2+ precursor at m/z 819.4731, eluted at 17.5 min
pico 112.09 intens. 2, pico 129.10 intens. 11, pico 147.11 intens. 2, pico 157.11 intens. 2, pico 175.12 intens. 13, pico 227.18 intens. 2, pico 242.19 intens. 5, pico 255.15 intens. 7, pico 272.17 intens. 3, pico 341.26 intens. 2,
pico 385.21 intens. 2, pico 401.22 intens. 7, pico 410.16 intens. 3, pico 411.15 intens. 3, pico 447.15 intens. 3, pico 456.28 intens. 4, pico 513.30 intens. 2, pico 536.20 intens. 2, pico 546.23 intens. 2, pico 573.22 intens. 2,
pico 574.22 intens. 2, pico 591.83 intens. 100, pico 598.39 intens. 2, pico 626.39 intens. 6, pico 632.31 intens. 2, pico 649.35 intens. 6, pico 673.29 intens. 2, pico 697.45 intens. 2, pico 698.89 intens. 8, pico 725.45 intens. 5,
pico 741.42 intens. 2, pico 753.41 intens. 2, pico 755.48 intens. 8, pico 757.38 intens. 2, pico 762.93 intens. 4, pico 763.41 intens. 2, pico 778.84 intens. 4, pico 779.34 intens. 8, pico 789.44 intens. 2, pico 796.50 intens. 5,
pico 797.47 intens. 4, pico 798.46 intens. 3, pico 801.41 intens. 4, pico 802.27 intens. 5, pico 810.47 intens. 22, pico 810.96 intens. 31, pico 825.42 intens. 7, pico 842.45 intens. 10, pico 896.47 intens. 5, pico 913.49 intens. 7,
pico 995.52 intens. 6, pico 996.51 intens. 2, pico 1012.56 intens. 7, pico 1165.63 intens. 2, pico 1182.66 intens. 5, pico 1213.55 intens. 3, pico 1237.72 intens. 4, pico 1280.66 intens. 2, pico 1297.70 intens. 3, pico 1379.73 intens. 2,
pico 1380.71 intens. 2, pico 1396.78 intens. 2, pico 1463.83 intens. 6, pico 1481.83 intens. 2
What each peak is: 591.83 -> y11++ | 810.96 -> prec-NH3++ | 810.47 -> prec-H2O++ | 175.12 -> y1 | 842.45 -> y7 | 698.89 -> y13++ | 1012.56 -> y9 | 913.49 -> y8 | 401.22 -> y3 | 825.42 -> y7-NH3 | 626.39 -> b6 | 995.52 -> y9-NH3 | 1463.83 -> b14 | 649.35 -> y12++ | 725.45 -> b7 | 242.19 -> b2 | 896.47 -> y8-NH3 | 796.50 -> b8 | 1182.66 -> y11 | 456.28 -> b4 | 762.93 -> y14++ | 1237.72 -> b12 | 1297.70 -> y12 | 1280.66 -> y12-NH3 | 513.30 -> b5 | 341.26 -> b3 | 385.21 -> internal VDGI | 1379.73 -> y13-NH3 | 1165.63 -> y11-NH3 | 157.11 -> y1-H2O | 1396.78 -> y13 | 112.09 -> immonium R-NH3 | 598.39 -> a6
First choice: LKVDGIVAPSTRPER
Assignment confidence: 99%
Other candidates: nothing close
Mods: none
Precursor error: +3.4 ppm
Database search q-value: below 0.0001
Protein match: Orotidine 5'-phosphate decarboxylase (pyrF, Q6LZM2)
Residues: 142-156
Precursor neutral mass: 1636.932 Da

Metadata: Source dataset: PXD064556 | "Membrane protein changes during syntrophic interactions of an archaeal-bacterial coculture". The study's record names Nitratidesulfovibrio vulgaris str. Hildenborough and Methanococcus maripaludis S2. The sample: treatment: monoculture; material: whole cells; medium: CCMA medium, anaerobic, 37 °C; time: stationary phase. The protease here was trypsin. Which instrument and fragmentation? Orbitrap Exploris 480 and HCD.